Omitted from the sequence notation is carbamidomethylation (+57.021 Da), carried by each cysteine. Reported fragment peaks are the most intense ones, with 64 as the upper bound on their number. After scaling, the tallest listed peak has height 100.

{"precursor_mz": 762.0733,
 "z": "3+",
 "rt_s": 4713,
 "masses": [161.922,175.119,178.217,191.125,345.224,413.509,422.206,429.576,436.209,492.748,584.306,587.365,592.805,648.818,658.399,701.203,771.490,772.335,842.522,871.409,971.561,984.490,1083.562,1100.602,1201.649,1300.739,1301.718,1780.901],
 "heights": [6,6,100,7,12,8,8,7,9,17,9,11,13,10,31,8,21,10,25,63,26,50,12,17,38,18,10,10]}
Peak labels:
175.119  y1+
345.224  y3+
587.365  y4+
658.399  y5+
771.490  y6+
842.522  y7+
971.561  y8+
1100.602  y9+
1201.649  y10+
1300.739  y11+
772.335  b8+
871.409  b9+
436.209  b9++
984.490  b10+
492.748  b10++
1083.562  b11+
592.805  b12++
648.818  b13-NH3++
Best match: NSSHAGAFVIVTEEAIAK[GG]GIR
Reliability: very strong
Elemental formula: C99H162N30O32
Theoretical neutral mass: 2283.1971 Da
Intensity explained: 69%
Backbone bonds with an ion: 12 of 20
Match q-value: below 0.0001
Protein match: Alanine--tRNA ligase, cytoplasmic (AARS1, P49588)
Protein positions: 730-750
Taxon: Homo sapiens

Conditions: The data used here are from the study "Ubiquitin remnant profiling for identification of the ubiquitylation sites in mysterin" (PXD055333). Taxonomy: Homo sapiens. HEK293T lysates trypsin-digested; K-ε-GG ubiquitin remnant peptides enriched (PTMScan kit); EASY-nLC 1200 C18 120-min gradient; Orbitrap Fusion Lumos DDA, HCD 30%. Sample details: strain: HEK293T; material: cells; genotype: mysterin RING finger and ATPase mutant (H4014N/K2426A/K2775A) overexpression; extract: K-ε-GG ubiquitin remnant peptide enrichment. Enzyme used for proteolysis: trypsin. The spectra come from Orbitrap Fusion Lumos, and fragmentation was by HCD.